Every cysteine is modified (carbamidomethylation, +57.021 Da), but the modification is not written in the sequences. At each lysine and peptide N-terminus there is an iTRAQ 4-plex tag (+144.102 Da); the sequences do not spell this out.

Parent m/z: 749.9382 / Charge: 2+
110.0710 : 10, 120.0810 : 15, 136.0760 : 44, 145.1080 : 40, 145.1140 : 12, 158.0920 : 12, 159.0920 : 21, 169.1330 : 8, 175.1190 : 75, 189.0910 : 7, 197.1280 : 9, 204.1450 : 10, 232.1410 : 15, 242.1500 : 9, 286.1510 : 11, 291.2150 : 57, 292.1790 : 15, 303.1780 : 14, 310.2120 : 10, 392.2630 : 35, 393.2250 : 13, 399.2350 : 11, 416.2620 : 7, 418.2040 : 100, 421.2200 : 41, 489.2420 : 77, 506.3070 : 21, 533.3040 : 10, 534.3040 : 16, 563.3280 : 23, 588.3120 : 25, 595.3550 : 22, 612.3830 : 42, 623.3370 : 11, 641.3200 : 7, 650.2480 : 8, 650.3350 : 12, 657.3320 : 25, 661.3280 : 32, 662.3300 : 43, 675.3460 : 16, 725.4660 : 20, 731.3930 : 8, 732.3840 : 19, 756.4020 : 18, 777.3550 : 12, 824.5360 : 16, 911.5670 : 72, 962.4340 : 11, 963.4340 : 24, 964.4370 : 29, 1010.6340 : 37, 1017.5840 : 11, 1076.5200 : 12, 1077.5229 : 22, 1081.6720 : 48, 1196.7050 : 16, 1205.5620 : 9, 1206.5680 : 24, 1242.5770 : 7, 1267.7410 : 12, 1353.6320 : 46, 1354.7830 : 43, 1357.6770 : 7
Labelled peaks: 145.1080 is cleaved tag | 158.0920 is y1-NH3 | 169.1330 is internal-PV-CO | 175.1190 is y1 | 197.1280 is internal-PV | 204.1450 is a1 | 232.1410 is b1 | 242.1500 is internal-LQ | 286.1510 is y2-NH3 | 303.1780 is b2 | 310.2120 is internal-VIP | 399.2350 is y3-NH3 | 416.2620 is y3 | 418.2040 is b3 | 489.2420 is b4 | 588.3120 is b5 | 595.3550 is y5-NH3 | 612.3830 is y5 | 657.3320 is b6-H2O | 675.3460 is b6 | 725.4660 is y6 | 756.4020 is b7-H2O | 824.5360 is y7 | 911.5670 is y8 | 1010.6340 is y9 | 1081.6720 is y10 | 1196.7050 is b11 | 1267.7410 is y12
Leading candidate: SADAVSVIPVLQR, probability 0.99
PTMs: only the fixed ones | Formula: C63[13C]3H115N18[15N]O20 | Theoretical neutral mass: 1497.8637 Da | Precursor error: -1.2 ppm | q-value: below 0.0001 | Protein match: ADP-sugar pyrophosphatase (Nudt5, Q9JKX6) | Residues the ladder does not order: P9-V10

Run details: Organism of origin: Mus musculus. The sample: material: sperm; itraq mix: Cmtm4 knockout and wild type. The digest was prepared with trypsin. The data come from Q Exactive.